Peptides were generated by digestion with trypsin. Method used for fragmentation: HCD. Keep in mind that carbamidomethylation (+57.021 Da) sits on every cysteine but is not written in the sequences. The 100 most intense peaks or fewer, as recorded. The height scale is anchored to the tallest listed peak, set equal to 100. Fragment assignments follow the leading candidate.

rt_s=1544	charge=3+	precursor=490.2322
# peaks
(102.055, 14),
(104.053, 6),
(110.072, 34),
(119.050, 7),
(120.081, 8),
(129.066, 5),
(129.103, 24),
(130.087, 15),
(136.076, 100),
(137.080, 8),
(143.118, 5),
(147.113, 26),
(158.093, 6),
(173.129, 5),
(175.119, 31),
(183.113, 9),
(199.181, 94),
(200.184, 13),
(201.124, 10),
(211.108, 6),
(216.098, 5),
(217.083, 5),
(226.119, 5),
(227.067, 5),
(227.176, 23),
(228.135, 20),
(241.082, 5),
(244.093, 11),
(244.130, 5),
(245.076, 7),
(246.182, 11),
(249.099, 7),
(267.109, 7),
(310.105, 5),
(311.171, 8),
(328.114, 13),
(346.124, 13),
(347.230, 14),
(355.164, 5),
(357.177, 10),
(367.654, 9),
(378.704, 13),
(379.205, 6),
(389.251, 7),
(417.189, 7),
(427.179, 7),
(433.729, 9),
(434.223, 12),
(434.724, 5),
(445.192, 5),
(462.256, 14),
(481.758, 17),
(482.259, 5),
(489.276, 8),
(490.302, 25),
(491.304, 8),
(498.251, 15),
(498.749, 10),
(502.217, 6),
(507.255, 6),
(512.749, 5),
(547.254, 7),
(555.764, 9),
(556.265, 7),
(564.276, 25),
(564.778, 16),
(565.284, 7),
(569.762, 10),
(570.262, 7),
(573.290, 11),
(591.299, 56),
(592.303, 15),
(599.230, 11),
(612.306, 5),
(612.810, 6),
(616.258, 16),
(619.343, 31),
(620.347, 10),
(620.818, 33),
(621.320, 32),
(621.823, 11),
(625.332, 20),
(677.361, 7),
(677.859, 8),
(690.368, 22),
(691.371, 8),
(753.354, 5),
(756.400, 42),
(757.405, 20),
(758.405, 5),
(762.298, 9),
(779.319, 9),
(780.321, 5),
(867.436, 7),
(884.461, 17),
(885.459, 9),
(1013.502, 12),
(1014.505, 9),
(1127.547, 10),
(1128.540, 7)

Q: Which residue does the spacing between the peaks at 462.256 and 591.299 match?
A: Peak-to-peak difference 129.043; matches glutamate (E), residue mass 129.043.

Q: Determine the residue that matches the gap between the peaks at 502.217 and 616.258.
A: The interval measures 114.041 and matches asparagine (N), residue mass 114.043.

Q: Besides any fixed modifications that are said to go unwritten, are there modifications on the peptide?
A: None to report.

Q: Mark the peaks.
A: 147.113 [y1], 246.182 [y2], 347.230 [y3], 462.256 [y4], 591.299 [y5], 690.368 [y6], 244.130 [b2], 502.217 [b4], 616.258 [b5], 779.319 [b6], 129.103 [y1-H2O], 130.087 [y1-NH3], 573.290 [y5-H2O], 226.119 [b2-H2O], 355.164 [b3-H2O], 599.230 [b5-NH3], 762.298 [b6-NH3], 328.114 [internal EDT-H2O], 346.124 [internal EDT], 445.192 [internal VEDT], 102.055 [E immonium], 136.076 [Y immonium], 137.080 [Y immonium M+1], 592.303 [y5 M+1], 691.371 [y6 M+1], 780.321 [b6 M+1]

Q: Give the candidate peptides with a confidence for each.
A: DKEENYVEDTVK
Estimated probability: 99%
Probably co-isolated: IILNEQHETTIR, 3+, precursor 489.60. Ions: 175.119 [y1], 227.176 [b2], 389.251 [y3], 490.302 [y4], 619.343 [y5], 756.400 [y6], 884.461 [y7], 1013.502 [y8], 1127.547 [y9]